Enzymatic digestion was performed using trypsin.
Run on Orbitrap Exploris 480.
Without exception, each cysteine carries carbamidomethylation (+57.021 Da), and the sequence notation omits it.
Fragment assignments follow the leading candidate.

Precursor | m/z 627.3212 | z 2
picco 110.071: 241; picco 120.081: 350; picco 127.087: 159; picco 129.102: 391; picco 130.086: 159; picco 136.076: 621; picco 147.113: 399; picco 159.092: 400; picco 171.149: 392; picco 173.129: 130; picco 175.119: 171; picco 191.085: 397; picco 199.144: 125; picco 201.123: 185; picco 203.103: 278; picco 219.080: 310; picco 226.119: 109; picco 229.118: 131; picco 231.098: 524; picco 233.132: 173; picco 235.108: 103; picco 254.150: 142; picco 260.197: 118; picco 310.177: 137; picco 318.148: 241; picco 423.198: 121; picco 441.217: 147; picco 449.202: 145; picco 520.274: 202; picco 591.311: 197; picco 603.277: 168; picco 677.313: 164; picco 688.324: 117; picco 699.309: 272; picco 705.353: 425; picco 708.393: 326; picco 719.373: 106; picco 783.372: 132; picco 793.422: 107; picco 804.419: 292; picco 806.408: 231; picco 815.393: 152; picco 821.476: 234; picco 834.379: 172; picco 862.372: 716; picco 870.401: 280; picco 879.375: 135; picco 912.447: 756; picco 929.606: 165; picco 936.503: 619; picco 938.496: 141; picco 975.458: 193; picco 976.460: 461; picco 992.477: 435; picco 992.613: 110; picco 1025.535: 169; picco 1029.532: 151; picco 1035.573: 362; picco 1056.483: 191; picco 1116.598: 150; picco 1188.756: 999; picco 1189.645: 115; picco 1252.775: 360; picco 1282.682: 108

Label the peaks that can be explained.
147.11 (y1), 260.20 (y2), 708.39 (y6), 821.48 (y7), 936.50 (y8), 1035.57 (y9), 219.08 (b2), 318.15 (b3), 603.28 (b6), 129.10 (y1-H2O), 130.09 (y1-NH3), 254.15 (b3-CH4SO), 191.09 (a2), 449.20 (int(DLGY)), 136.08 (imm(Y))

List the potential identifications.
M[Oxidation]AVDLGYEVIK (90%)